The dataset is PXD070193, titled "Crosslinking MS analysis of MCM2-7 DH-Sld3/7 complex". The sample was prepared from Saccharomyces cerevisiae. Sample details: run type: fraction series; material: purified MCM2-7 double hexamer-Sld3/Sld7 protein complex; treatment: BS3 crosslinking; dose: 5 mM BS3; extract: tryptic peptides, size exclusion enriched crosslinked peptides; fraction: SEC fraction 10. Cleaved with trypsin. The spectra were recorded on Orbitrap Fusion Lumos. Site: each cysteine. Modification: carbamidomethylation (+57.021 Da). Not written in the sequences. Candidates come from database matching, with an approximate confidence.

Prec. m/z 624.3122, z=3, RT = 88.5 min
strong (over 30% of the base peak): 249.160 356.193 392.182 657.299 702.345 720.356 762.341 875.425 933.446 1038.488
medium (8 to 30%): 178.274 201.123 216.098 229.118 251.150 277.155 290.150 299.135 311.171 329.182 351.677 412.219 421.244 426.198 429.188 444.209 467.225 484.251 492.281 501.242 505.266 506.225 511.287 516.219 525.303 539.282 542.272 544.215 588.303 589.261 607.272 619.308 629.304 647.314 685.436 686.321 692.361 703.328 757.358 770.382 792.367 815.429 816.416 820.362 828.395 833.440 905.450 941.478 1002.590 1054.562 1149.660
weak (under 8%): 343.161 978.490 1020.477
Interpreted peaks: 356.19: y3 +HLS, 484.25: y4 +Q, 647.31: y5 +Y, 762.34: y6 +D, 875.43: y7 +I, 1038.49: y8 +Y, 277.16: b2 +IY, 392.18: b3 +D, 505.27: b4 +L, 619.31: b5 +N, 720.36: b6 +T, 833.44: b7 +I, 201.12: y2-18, 467.23: y4-17, 629.30: y5-18, 1020.48: y8-18, 702.35: b6-18, 703.33: b6-17, 815.43: b7-18, 816.42: b7-17, 978.49: b8-18, 249.16: a2, 692.36: a6, 216.10: internal NT, 229.12: internal DL, 251.15: internal HL, 311.17: internal LNT-18, 329.18: internal LNT, 343.16: internal DLN, 429.19: internal YQH, 444.21: internal DLNT, 506.23: internal YDLN, 542.27: internal YQHL, 544.22: internal DYQH
Top candidate: IYDLNTIYIDYQHLS (confident)
Modified residues: none
Monoisotopic mass: 1869.9149 Da
Share of listed intensity explained: 65%
Bond coverage: 11 of 14
Protein's organism: Saccharomyces cerevisiae
Precursor neutral mass: 1869.915 Da
Peptide ends: one end was not made by the enzyme